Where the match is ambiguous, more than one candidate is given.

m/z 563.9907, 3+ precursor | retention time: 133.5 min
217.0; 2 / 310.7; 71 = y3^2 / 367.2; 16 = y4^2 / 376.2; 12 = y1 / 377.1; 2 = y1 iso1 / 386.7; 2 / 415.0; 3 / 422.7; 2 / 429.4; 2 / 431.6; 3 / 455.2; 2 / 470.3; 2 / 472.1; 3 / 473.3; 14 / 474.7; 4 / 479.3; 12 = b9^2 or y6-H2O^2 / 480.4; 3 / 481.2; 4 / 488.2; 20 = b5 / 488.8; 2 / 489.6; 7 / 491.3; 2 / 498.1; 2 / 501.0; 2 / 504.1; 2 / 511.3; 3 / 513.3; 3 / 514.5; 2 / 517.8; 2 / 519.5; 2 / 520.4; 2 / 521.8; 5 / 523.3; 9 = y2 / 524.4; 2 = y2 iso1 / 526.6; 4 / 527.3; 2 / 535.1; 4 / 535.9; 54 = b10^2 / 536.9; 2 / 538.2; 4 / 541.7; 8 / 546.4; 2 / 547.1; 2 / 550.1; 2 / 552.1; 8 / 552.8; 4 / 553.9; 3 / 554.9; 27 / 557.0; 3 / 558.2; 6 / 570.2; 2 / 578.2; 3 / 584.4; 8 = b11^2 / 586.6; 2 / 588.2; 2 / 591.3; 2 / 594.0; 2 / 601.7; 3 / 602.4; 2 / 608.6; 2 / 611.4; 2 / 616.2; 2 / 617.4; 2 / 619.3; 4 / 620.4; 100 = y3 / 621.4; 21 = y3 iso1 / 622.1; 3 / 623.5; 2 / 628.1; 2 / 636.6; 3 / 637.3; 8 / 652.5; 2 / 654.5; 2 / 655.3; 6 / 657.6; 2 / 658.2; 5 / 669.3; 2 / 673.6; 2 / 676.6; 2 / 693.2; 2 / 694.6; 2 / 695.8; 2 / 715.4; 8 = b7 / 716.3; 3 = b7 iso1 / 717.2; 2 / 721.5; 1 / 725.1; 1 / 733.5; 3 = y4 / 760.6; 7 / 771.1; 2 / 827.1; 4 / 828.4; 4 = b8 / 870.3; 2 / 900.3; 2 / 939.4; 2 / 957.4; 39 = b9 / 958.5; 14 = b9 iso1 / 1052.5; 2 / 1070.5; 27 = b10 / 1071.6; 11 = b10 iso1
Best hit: VAESTQVLELPFK[TMT6plex]
Match confidence: secure
Chemical formula: C75[13C]4H129N16[15N]O23; Theoretical neutral mass: 1688.9552 Da; Mass error: -2.9 ppm; Explained intensity: 63%; Protein: Antithrombin-III (SERPINC1, P41361); Organism: Bos taurus; Precursor neutral mass: 1688.950 Da; Residues whose order the peaks leave open: V1-T5, Q6-V7

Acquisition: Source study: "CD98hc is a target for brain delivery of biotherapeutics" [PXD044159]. The material is from Homo sapiens. For digestion, trypsin was used. Tandem mass spectra were obtained on Orbitrap Fusion by means of CID fragmentation. Fragment tolerance: 0.5 m/z.